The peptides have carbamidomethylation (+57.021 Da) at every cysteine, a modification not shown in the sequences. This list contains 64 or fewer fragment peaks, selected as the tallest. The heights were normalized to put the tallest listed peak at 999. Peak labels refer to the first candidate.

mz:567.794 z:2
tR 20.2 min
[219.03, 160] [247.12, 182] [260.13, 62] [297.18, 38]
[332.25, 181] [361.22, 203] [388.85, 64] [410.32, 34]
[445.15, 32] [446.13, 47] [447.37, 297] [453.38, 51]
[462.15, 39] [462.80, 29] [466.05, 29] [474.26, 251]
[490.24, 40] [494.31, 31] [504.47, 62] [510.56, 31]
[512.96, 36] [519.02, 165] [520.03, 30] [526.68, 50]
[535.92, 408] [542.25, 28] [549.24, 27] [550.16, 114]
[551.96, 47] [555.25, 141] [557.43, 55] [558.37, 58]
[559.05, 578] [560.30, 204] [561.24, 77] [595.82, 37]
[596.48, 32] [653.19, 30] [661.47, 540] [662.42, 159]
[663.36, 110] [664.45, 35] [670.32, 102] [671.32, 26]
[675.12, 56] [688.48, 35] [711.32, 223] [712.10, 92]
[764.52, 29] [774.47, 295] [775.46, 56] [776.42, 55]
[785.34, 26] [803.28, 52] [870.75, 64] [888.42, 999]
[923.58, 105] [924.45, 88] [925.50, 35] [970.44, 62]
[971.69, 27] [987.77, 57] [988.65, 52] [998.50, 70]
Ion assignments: 332.25 y3 | 447.37 y4 | 560.30 y5 | 661.47 y6 | 774.47 y7 | 888.42 y8 | 494.31 y9(2+) | 247.12 b2 | 361.22 b3 | 474.26 b4 | 688.48 b6 | 542.25 y5-H2O | 558.37 b5-NH3 | 670.32 b6-H2O | 785.34 b7-H2O | 219.03 a2 | 559.05 precursor-H2O(2+) | 561.24 y5 M+1 | 662.42 y6 M+1
Best hit: M(ox)VNLTIDGQK
Estimated probability: 0.99
Other possibilities: -
Modified residues: oxidation on M1; Elemental formula: C47H83N13O17S; Calculated monoisotopic mass: 1133.5751 Da; Cleavages seen: 7 of 9; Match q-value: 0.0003; Source protein: Formate dehydrogenase subunit alpha (fdhF, A0A1F2PKE7); Location: 1-10; Neutral mass: 1133.573 Da; Order not fixed by the main ion series: G8-K10

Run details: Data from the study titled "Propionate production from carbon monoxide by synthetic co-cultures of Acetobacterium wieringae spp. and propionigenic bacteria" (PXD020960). Species in the dataset: Acetobacterium wieringae and Anaerotignum neopropionicum DSM 3847. Protease used: trypsin. Precursors were fragmented using CID; instrument: LTQ Orbitrap. Fragments were measured at unit resolution, so match them within 0.5 m/z.